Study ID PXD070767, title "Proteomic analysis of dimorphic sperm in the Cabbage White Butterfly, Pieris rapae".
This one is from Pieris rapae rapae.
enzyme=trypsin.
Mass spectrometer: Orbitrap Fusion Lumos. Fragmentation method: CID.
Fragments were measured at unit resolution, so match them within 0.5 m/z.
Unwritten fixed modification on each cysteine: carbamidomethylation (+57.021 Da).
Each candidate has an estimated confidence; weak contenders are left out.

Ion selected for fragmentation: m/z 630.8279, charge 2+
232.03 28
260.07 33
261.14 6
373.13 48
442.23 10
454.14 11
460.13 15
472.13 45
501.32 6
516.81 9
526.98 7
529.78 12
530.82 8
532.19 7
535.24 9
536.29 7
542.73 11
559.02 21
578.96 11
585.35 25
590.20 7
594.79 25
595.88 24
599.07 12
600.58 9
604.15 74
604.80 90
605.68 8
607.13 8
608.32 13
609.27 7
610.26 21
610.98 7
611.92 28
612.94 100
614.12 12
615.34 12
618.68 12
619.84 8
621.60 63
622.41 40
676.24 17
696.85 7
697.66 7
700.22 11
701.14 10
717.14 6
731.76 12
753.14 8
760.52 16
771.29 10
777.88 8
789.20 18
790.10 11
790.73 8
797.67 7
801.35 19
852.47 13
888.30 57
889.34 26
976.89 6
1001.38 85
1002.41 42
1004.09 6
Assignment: CVLSTDLPVEK
How sure: very strong, 99%
Modified residues: only the fixed ones | Elemental formula: C54H93N13O19S | Mass error: -1.5 ppm | Matched intensity: 44% | Backbone bonds with an ion: 6 of 10 | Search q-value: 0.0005 | Observed mass: 1259.641 Da
Marked peaks:
232.03: a2
260.07: b2
373.13: b3
442.23: b4-H2O
454.14: y4-H2O
460.13: b4
472.13: y4
501.32: y9++
585.35: y5
621.60: parent-H2O++
676.24: b6
700.22: y6
771.29: b7-H2O
789.20: b7
790.10: b7 13C
801.35: y7
888.30: y8
889.34: y8 13C
1001.38: y9
1002.41: y9 13C